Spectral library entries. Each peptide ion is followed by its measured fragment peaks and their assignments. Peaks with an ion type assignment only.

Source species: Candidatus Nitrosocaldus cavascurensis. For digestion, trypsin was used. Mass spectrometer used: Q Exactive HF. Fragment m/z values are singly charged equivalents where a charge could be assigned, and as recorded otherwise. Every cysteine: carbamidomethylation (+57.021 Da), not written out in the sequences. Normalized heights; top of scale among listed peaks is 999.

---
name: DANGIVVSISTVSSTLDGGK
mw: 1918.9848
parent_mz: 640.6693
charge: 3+
m_z: [159.076, 171.148, 172.072, 187.071, 199.144, 261.156, 270.179, 285.155, 358.135, 376.182, 384.224, 471.220, 590.315, 677.344, 764.377, 863.445, 964.492, 1051.524, 1251.639]
y: [220, 86, 90, 157, 93, 233, 99, 115, 353, 186, 79, 146, 154, 272, 999, 360, 215, 321, 94]
ann: ["a2", "internal-VV-CO", "internal-NG", "b2", "internal-VV", "y3", "internal-GIV", "internal-NGI", "b4", "y4", "internal-NGIV", "b5", "y6", "y7", "y8", "y9", "y10", "y11", "y13"]
Conf.: 99%